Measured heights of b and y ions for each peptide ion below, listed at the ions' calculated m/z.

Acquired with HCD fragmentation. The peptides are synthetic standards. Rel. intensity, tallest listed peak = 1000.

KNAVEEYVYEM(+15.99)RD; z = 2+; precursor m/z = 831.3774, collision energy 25
243.145; 384 [b_2]
290.146; 118 [y_2]
314.182; 365 [b_3]
413.251; 649 [b_4]
437.181; 680 [y_3]
542.293; 435 [b_5]
566.224; 442 [y_4]
671.336; 451 [b_6]
729.287; 869 [y_5]
764.859; 624 [b_12^2+]
767.330; 131 [y_12^2+]
828.356; 653 [y_6]
834.399; 363 [b_7]
933.468; 512 [b_8]
991.419; 693 [y_7]
1096.531; 179 [b_9]
1120.462; 662 [y_8]
1225.573; 188 [b_10]
1249.504; 1000 [y_9]
1348.573; 292 [y_10]
1419.610; 285 [y_11]
1533.653; 133 [y_12]

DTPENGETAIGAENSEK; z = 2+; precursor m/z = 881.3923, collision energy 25
147.113; 23 [y_1]
217.082; 26 [b_2]
363.187; 31 [y_3]
606.273; 35 [y_5]
734.332; 185 [y_7]
743.284; 35 [b_7]
773.355; 1000 [y_15^2+]
847.416; 115 [y_8]
915.369; 44 [b_9]
918.453; 56 [y_9]
1019.500; 105 [y_10]
1148.543; 26 [y_11]
1205.564; 92 [y_12]
1319.607; 74 [y_13]
1448.650; 32 [y_14]

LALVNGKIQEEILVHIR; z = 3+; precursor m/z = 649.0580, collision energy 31
175.119; 496 [y_1]
185.128; 816 [b_2]
288.203; 96 [y_2]
298.213; 346 [b_3]
319.211; 49 [y_5^2+]
397.281; 87 [b_4]
425.262; 433 [y_3]
511.324; 498 [b_5]
524.330; 409 [y_4]
598.338; 169 [b_11^2+]
637.414; 474 [y_5]
689.414; 64 [y_11^2+]
717.925; 319 [y_12^2+]
750.498; 164 [y_6]
774.946; 1000 [y_13^2+]
824.481; 723 [y_14^2+]
879.541; 109 [y_7]
881.023; 554 [y_15^2+]
916.541; 379 [y_16^2+]
1008.584; 240 [y_8]
1136.642; 251 [y_9]
1249.726; 241 [y_10]

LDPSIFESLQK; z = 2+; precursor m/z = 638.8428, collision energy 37
147.113; 164 [y_1]
229.118; 233 [b_2]
275.171; 324 [y_2]
326.171; 6 [b_3]
376.203; 10 [y_6^2+]
388.255; 198 [y_3]
413.203; 32 [b_4]
475.287; 507 [y_4]
524.787; 169 [y_9^2+]
526.287; 15 [b_5]
604.330; 346 [y_5]
673.356; 9 [b_6]
751.398; 1000 [y_6]
864.483; 461 [y_7]
951.515; 706 [y_8]
1048.567; 194 [y_9]
1163.594; 13 [y_10]

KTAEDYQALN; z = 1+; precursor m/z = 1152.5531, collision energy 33
133.061; 77 [y_1]
230.150; 95 [b_2]
246.145; 79 [y_2]
301.187; 147 [b_3]
430.230; 446 [b_4]
445.241; 63 [y_4]
545.257; 939 [b_5]
708.320; 669 [b_6]
836.378; 788 [b_7]
907.416; 1000 [b_8]
1020.500; 964 [b_9]

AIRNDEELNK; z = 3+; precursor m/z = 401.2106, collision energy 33
147.113; 550 [y_1]
171.118; 25 [b_3^2+]
185.128; 128 [b_2]
261.156; 876 [y_2]
285.653; 58 [b_5^2+]
341.230; 188 [b_3]
374.240; 449 [y_3]
455.272; 217 [b_4]
503.282; 434 [y_4]
509.252; 304 [y_8^2+]
565.794; 154 [y_9^2+]
570.299; 1000 [b_5]
632.325; 57 [y_5]
699.342; 349 [b_6]
828.385; 202 [b_7]
941.469; 23 [b_8]

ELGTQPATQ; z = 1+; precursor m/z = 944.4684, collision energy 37
147.076; 415 [y_1]
243.134; 182 [b_2]
248.124; 1000 [y_2]
300.155; 58 [b_3]
319.161; 122 [y_3]
401.203; 40 [b_4]
416.214; 761 [y_4]